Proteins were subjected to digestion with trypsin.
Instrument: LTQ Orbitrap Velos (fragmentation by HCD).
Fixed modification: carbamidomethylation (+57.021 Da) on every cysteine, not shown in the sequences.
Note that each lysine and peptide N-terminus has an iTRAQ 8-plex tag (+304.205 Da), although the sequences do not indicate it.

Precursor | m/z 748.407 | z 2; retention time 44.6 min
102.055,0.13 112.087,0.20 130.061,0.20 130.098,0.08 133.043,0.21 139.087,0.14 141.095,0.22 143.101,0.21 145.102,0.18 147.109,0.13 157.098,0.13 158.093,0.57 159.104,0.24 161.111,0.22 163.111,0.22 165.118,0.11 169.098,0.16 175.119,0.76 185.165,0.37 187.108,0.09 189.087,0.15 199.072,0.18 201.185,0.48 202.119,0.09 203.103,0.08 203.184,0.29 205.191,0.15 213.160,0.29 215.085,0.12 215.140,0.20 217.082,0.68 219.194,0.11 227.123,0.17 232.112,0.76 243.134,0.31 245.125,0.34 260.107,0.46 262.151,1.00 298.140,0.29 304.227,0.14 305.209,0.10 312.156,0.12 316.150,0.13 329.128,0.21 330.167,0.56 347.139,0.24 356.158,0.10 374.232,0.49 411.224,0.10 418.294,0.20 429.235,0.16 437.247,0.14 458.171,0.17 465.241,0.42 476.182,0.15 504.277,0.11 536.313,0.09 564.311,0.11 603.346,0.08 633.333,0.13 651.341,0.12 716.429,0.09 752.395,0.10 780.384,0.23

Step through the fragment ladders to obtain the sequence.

Precursor record: m/z 748.407 | charge 2+ | neutral mass 1494.799 Da.

y series, read from the C-terminus, beginning at water plus a proton (19.018):
y1 175.119: +156.101 = R
y2 262.151: +87.032 = S
y4 504.277: +242.126 = maybe E + L/I; order not shown
y5 603.346: +99.069 = V
y6 716.429: +113.083 = L/I
From: last y ion; to: whole peptide (MH+); difference: 779.38 = unidentified residues

Stepping through the b ions from the N-terminus, beginning from a proton (1.007):
b1 465.241: +464.234 = C(+57.02) with the terminal +304.21
b2 564.311: +99.070 = V
b3 651.341: +87.030 = S
b4 780.384: +129.043 = E

Partial sequence: CVSELV<242.126>SR. Read L as L or I.

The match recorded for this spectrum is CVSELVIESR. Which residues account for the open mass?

242.126 Da is IE, whose residues add up to 242.127.
Calculated mass 1494.802 Da; observed 1494.799 Da.

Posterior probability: 0.99
Assigned peaks: 102.055 [imm(E)], 112.087 [imm(R-NH3)], 133.043 [imm(C(cam))], 158.093 [y1-NH3], 175.119 [y1], 245.125 [y2-NH3], 262.151 [y2], 298.140 [internal VSE-H2O], 305.209 [whole tag], 312.156 [internal SEL-H2O], 316.150 [internal VSE], 330.167 [internal SEL], 429.235 [internal VSEL], 437.247 [a1], 465.241 [b1], 504.277 [y4], 536.313 [a2], 564.311 [b2], 603.346 [y5], 633.333 [b3-H2O], 651.341 [b3], 716.429 [y6], 752.395 [a4], 780.384 [b4]